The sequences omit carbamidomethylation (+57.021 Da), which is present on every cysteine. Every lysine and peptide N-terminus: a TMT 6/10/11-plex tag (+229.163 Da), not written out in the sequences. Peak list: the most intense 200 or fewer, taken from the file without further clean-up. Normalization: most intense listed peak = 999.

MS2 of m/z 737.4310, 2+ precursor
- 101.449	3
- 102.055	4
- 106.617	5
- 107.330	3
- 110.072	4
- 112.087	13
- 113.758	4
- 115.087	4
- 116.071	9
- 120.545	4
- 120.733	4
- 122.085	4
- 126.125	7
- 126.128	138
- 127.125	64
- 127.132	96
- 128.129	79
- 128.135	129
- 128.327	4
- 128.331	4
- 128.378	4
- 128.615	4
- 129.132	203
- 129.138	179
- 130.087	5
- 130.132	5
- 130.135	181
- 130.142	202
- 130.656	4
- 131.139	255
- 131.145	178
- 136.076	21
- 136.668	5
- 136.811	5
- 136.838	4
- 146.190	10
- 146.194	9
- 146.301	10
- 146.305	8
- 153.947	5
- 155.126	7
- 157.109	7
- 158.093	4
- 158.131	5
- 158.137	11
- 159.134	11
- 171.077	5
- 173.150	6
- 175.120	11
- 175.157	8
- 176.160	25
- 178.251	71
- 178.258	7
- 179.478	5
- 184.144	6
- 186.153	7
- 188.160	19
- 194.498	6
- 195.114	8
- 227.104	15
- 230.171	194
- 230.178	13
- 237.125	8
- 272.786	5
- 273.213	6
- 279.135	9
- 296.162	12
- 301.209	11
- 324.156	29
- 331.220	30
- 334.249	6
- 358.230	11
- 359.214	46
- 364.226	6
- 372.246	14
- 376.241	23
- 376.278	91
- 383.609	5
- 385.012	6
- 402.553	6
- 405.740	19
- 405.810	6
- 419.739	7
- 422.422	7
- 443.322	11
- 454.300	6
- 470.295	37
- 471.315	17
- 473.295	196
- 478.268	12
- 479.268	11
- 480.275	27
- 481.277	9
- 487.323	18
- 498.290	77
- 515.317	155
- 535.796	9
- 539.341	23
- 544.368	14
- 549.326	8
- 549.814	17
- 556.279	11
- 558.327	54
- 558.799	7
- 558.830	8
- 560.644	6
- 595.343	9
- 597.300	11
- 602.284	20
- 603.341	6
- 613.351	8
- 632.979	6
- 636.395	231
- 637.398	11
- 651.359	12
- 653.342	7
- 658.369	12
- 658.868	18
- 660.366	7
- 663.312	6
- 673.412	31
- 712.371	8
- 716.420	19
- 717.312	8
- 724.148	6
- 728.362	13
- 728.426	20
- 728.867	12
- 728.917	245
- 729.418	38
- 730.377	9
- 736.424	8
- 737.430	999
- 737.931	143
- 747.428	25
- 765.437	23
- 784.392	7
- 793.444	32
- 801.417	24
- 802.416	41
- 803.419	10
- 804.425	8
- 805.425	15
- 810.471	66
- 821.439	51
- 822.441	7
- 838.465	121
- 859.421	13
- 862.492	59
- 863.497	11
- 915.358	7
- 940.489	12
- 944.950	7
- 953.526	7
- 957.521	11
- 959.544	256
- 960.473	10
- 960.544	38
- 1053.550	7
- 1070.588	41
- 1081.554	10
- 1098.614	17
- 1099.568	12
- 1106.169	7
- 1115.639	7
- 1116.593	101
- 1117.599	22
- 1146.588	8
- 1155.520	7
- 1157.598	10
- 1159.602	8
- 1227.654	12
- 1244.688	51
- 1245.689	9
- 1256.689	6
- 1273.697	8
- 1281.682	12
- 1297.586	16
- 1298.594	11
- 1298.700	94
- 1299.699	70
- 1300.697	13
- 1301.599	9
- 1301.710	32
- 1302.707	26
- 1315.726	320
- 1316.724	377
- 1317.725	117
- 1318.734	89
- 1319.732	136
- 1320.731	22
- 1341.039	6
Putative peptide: ERPPEPYK
Posterior probability: 99%
PTMs: only the fixed ones
Calculated monoisotopic mass: 1472.8393 Da
Precursor error: +5.5 ppm
Bond coverage: 7 of 7
From protein: Large ribosomal subunit protein uL6 (rplF, B8G1Y1)
Location: 151-158
Organism: Desulfitobacterium hafniense
Order not shown by the fragments: none
Annotation: 102.055 is imm(E), 112.087 is imm(R-NH3), 126.125 is reporter, 126.128 is reporter, 127.125 is reporter, 127.132 is reporter, 128.129 is reporter, 128.135 is reporter, 129.132 is reporter, 129.138 is reporter, 130.132 is reporter, 130.135 is reporter, 130.142 is reporter, 131.139 is reporter, 131.145 is reporter, 136.076 is imm(Y), 230.171 is cleaved tag, 324.156 is int PPE, 331.220 is a1, 359.214 is b1, 376.278 is y1, 419.739 is b5++, 480.275 is y6++, 487.323 is a2, 498.290 is b2-NH3, 515.317 is b2, 539.341 is y2, 549.326 is y7-H2O++, 549.814 is y7-NH3++, 558.327 is y7++, 558.830 is y7++ 13C, 595.343 is b3-NH3, 636.395 is y3, 637.398 is y3 13C, 728.426 is parent-H2O++, 728.917 is parent-NH3++, 729.418 is parent-NH3++ 13C, 737.430 is parent++, 737.931 is parent++ 13C, 747.428 is y4-H2O, 765.437 is y4, 810.471 is a5, 821.439 is b5-NH3, 822.441 is b5-NH3 13C, 838.465 is b5, 862.492 is y5, 863.497 is y5 13C, 959.544 is y6, 960.544 is y6 13C, 1081.554 is b7-NH3, 1098.614 is y7-NH3, 1115.639 is y7

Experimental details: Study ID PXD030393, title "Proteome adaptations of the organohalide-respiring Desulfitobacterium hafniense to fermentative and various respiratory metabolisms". The specimen is from Desulfitobacterium hafniense DCB-2. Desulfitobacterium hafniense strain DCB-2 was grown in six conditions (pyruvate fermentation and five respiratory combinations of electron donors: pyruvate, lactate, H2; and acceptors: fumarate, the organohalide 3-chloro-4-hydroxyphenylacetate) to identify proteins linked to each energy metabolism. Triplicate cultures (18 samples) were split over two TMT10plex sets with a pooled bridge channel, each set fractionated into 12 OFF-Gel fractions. Sample details: strain: DCB-2; material: cells; extract: OFF-Gel peptide fraction; fraction: 06. For digestion, trypsin was used. Note that the data were acquired on Orbitrap Fusion Lumos with HCD fragmentation.